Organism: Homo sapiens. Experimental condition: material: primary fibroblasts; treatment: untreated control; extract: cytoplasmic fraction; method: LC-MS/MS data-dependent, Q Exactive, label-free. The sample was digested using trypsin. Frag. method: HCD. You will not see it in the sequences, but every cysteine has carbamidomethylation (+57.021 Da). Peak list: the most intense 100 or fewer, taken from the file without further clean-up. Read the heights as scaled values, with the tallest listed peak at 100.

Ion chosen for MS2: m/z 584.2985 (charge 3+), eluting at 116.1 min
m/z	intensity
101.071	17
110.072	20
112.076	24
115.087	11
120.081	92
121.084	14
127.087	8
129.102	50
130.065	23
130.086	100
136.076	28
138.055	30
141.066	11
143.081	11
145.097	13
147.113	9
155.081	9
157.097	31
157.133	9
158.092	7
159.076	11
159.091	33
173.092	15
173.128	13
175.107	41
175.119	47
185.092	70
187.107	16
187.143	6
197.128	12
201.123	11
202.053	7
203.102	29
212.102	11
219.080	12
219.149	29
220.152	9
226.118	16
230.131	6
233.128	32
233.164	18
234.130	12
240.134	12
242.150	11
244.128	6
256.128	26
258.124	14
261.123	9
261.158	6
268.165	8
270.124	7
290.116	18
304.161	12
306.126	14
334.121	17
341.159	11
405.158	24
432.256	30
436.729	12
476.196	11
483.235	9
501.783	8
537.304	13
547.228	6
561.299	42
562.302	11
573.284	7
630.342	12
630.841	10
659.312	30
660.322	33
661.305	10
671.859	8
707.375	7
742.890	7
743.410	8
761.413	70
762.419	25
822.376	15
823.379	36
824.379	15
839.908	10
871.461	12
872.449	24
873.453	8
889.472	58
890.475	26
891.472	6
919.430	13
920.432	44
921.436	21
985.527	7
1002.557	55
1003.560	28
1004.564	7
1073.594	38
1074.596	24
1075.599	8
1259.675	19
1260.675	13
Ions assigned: 175.119 y1 +R; 304.161 y2 +E; 432.256 y3 +K; 561.299 y4 +E; 761.413 y6 +TV; 889.472 y7 +Q; 1002.557 y8 +L; 501.783 y8++; 1073.594 y9 +A; 537.304 y9++; 1259.675 y10 +W; 630.342 y10++; 203.102 b2 +TT; 158.092 y1-NH3; 743.410 y6-H2O; 871.461 y7-H2O; 872.449 y7-NH3; 436.729 y7-NH3++; 985.527 y8-NH3; 185.092 b2-H2O; 256.128 b3-H2O; 175.107 a2; 226.118 int. TAA-H2O; 244.128 int. TAA; 290.116 int. AAM[Oxidation]; 405.158 int. AM[Oxidation]W; 476.196 int. AAM[Oxidation]W; 101.071 Imm-Q; 159.091 Imm-W; 562.302 y4 13C; 630.841 y10++ 13C; 762.419 y6 13C; 873.453 y7-NH3 13C; 890.475 y7 13C; 891.472 y7 13C2; 1003.560 y8 13C; 1004.564 y8 13C2; 1074.596 y9 13C; 1075.599 y9 13C2; 1260.675 y10 13C
Likeliest peptide: TTAAM[Oxidation]WALQTVEKER
Confidence in the match: firm
Other candidates: none found
Modified residues: oxidation on M5
Calculated monoisotopic mass: 1749.8720 Da
Matched intensity: 46%
Bond coverage: 10 of 14
From protein: Transmembrane protein 205 (TMEM205, Q6UW68)
Position in protein: 110-124
Observed mass: 1749.874 Da